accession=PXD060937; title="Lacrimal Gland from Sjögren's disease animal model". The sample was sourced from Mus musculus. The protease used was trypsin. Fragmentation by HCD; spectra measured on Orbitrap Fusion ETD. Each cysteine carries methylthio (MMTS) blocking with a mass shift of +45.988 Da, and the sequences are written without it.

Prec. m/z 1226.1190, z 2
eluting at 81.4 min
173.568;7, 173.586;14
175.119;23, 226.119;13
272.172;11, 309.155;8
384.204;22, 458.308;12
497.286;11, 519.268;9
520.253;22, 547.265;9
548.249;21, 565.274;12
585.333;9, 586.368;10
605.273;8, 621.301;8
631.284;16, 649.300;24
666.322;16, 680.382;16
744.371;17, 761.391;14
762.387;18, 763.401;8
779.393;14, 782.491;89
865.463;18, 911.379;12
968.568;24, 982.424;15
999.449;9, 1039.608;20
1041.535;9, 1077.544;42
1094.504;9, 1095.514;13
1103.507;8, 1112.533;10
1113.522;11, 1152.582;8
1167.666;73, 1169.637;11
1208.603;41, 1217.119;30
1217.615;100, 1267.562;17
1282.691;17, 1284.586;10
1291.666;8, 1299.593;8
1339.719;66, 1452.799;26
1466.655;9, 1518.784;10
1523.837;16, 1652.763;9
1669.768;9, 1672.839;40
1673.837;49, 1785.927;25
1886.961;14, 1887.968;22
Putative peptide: QIEGHTICALGDGAAWPVQGLIR (0.99)
Mods: only the fixed ones
Chemical formula: C107H171N31O31S2
Monoisotopic mass: 2450.2199 Da
Intensity explained: 69%
Bond coverage: 14 of 22
Taxon: Mus musculus
Order taken from the database: Q1-H5, G13-A14, P17-V18, G20-I22
Peak annotations: 175.119: y1 | 458.308: y4 | 547.265: b5-H2O | 548.249: b5-NH3 | 565.274: b5 | 586.368: y5 | 649.300: b6-NH3 | 666.322: b6 | 761.391: b7-H2O | 762.387: b7-NH3 | 782.491: y7 | 911.379: b8-NH3 | 968.568: y8 | 982.424: b9-NH3 | 999.449: b9 | 1039.608: y9 | 1094.504: b10-H2O | 1095.514: b10-NH3 | 1112.533: b10 | 1167.666: y11 | 1217.119: precursor-H2O 2+ | 1217.615: precursor-NH3 2+ | 1267.562: b12-NH3 | 1282.691: y12 | 1284.586: b12 | 1339.719: y13 | 1452.799: y14 | 1466.655: b15-NH3 | 1523.837: y15 | 1669.768: b16 | 1672.839: y16 | 1673.837: y16 isotope | 1785.927: y17 | 1886.961: y18 | 1887.968: y18 isotope